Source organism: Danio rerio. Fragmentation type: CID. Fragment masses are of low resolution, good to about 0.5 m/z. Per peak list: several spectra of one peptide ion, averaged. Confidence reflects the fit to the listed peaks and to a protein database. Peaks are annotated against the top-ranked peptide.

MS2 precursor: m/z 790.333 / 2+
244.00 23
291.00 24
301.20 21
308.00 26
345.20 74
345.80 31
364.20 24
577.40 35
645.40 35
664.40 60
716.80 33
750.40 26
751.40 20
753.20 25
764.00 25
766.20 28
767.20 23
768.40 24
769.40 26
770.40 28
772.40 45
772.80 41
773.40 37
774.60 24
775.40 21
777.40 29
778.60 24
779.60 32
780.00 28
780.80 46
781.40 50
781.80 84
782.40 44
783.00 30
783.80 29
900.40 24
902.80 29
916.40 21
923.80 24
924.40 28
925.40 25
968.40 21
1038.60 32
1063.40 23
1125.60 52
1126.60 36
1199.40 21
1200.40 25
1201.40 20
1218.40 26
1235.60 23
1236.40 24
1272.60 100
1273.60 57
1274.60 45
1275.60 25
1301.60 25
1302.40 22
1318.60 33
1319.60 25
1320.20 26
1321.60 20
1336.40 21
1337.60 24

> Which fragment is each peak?
y(3) = 345.20; y(5) = 577.40; y(6) = 664.40; y(12)++ = 716.80; b(6)-NH3 = 768.40; y(7)-H2O = 777.40; p-H2O++ = 781.80; b(7) = 916.40; y(8) = 924.40; y(9) = 1038.60; y(10) = 1125.60; y(10) M+1 = 1126.60; b(10)-NH3 = 1218.40; b(10) = 1235.60; y(11) = 1272.60; y(11) M+1 = 1273.60; b(11)-H2O = 1318.60; b(11)-H2O M+1 = 1319.60

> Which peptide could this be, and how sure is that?
FC[+57.0215]FSNEMSTMTPK
Certainty: confident, 99%

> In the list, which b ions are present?
b7 and b10.

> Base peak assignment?
Peak m/z 1272.60 -> y(11): the last 11 residues (FSNEMSTMTPK), charge 1+.

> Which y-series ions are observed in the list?
y3, y5, y6, y8, y9, y10, y11 and y12.